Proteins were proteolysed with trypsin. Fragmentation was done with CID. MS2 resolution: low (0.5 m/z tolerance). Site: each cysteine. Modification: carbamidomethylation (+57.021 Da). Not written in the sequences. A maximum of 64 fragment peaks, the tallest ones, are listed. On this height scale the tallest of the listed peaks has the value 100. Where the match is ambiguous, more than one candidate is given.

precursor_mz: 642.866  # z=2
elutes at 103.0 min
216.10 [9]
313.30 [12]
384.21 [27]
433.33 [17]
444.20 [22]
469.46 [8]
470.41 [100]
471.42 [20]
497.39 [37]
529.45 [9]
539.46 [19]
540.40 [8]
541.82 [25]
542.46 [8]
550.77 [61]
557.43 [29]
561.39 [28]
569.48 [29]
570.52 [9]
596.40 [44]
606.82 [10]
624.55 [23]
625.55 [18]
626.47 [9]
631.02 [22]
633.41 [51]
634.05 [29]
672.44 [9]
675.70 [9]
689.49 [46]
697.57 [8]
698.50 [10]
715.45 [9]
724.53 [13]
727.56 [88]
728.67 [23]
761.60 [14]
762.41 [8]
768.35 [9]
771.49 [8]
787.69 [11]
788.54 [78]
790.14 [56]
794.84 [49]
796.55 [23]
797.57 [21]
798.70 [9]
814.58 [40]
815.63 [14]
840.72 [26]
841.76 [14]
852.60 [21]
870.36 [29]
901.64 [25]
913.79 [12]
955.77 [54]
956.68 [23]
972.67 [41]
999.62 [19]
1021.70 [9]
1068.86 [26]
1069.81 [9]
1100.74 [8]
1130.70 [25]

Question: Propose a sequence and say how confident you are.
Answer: AIQALVQQFMK(+8)
Estimated probability: 0.99

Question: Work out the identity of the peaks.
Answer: 313.30 b(3); 384.21 b(4); 433.33 y(3); 497.39 b(5); 550.77 y(9)^2+; 561.39 y(4); 596.40 b(6); 633.41 precursor-H2O^2+; 672.44 y(5)-NH3; 689.49 y(5); 724.53 b(7); 771.49 y(6)-NH3; 788.54 y(6); 852.60 b(8); 901.64 y(7); 972.67 y(8); 999.62 b(9); 1100.74 y(9); 1130.70 b(10)

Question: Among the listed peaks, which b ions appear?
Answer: b3, b4, b5, b6, b7, b8, b9 and b10.

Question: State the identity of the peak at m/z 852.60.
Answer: Ion: b(8). m/z: 852.60. Corresponds to the first 8 residues (AIQALVQQ), charge 1+.

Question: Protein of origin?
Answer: DEAD-box ATP-dependent RNA helicase CshA (cshA, Q99SH6), residues 188 to 198.